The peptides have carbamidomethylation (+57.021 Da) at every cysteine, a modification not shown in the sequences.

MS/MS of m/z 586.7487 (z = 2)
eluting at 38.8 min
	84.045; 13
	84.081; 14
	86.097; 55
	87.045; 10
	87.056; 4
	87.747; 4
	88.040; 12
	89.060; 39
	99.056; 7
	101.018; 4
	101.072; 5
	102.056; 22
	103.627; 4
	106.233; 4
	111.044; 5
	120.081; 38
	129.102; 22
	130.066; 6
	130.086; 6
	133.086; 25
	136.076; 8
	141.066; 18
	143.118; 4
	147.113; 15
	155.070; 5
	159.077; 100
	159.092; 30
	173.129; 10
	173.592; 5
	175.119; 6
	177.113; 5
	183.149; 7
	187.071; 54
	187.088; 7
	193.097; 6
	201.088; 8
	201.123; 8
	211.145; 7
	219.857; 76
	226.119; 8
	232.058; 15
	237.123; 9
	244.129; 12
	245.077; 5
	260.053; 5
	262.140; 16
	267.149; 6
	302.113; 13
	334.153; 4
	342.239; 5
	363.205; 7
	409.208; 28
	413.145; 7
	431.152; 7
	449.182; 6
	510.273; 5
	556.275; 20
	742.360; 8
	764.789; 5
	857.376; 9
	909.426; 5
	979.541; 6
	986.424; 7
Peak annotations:
y1 +K 147.113
y2 +S[Formyl] 262.140
y3 +F 409.208
y4 +F 556.275
y5 +W 742.360
y6 +D 857.376
y7 +E 986.424
b2 +DA 187.071
y1-H2O 129.102
y1-NH3 130.086
y2-H2O 244.129
a1 88.040
a2 159.077
internal DWF 449.182
imm(E-H2O) 84.045
imm(K-NH3) 84.081
imm(E) 102.056
imm(F) 120.081
imm(W) 159.092
Peptide call: DAEDWFFS[Formyl]K (very likely)
Chemical formula: C55H69N11O18
Calculated monoisotopic mass: 1171.4822 Da
Share of listed intensity explained: 48%
Backbone bonds with an ion: 7 of 8
Taxon: Homo sapiens
Neutral mass: 1171.483 Da

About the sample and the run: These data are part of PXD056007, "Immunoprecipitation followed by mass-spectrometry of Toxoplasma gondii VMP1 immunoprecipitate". Species of origin: Toxoplasma gondii RH. Digestion was done with trypsin. For these measurements the instrument was Q Exactive HF and fragmentation was done by HCD.